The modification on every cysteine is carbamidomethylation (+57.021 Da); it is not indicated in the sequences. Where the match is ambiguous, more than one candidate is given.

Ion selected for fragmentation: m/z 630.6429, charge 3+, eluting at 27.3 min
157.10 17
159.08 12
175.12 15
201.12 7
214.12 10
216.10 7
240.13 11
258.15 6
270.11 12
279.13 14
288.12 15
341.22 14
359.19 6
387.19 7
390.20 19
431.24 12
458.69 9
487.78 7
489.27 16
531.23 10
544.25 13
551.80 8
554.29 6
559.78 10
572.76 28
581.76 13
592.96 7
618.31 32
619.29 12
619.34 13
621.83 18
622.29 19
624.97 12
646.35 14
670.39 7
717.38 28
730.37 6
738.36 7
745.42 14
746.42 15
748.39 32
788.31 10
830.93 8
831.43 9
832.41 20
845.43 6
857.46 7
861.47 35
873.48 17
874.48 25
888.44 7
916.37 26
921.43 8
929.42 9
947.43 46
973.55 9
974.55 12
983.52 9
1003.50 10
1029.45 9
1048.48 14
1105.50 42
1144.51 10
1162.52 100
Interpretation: NN(+0.98)GKDEEQILETENKK
Posterior probability: 95%
Molecular formula: C77H128N22O33
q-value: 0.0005
Neutral mass: 1888.907 Da
Order taken from the database: G3-K4, D5-E7, T12-K16
Peaks accounted for:
431.24: y7 2+
458.69: b8 2+
487.78: y8 2+
554.29: y14 3+
619.34: y5
624.97: precursor-NH3 3+
730.37: y6-H2O
738.36: y12 2+
748.39: y6
788.31: b7
830.93: y14 2+
831.43: y14 2+ isotope
861.47: y7
888.44: y15 2+
916.37: b8
974.55: y8
1029.45: b9

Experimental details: Sample from Cricetulus griseus. Experimental condition: strain: CHO-K1GS (non-antibody producing); material: cell pellet; medium: CD FortiCHO with 4 mM L-glutamine; treatment: cycloheximide before harvest; dose: 100 µg/ml for 5 min; time: 96 h (exponential phase). Proteins were proteolysed with trypsin. Measured on Orbitrap Eclipse (HCD).